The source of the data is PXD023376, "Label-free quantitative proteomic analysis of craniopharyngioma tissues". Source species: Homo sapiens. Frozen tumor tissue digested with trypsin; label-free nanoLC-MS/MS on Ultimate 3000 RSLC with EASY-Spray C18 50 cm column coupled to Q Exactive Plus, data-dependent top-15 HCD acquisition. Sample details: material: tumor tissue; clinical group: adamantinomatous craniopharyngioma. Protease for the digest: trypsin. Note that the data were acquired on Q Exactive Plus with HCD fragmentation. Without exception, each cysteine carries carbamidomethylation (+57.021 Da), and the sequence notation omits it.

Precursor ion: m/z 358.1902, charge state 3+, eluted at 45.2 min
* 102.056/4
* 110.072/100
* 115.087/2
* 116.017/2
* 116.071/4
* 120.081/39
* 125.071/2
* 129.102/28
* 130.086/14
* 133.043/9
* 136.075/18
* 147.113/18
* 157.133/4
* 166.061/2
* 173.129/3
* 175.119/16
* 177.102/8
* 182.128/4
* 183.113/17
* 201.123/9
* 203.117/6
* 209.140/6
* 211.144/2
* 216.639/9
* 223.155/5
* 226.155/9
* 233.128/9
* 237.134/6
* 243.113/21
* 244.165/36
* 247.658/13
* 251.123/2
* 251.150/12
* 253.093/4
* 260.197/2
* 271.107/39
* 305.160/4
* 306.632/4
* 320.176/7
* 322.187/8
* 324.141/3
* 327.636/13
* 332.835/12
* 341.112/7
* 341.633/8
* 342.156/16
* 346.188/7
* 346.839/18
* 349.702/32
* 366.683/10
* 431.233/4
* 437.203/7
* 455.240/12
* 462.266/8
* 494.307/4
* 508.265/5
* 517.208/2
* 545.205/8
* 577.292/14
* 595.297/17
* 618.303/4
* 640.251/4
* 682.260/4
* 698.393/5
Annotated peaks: 147.113 (y1), 244.165 (y2), 494.307 (y4), 247.658 (y4++), 698.393 (y6), 349.702 (y6++), 431.233 (y7++), 320.176 (y8+++), 129.102 (y1-H2O), 130.086 (y1-NH3), 226.155 (y2-H2O), 342.156 (int(GFH)), 455.240 (int(GFHL)), 110.072 (immonium H), 120.081 (immonium F), 136.075 (immonium Y)
Sequence: NPYGFHLPK 0.99
Modifications: none; Formula: C52H73N13O12; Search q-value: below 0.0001; From protein: Matrix metalloproteinase-20 (MMP20, O60882); Species: Homo sapiens; Observed mass: 1071.549 Da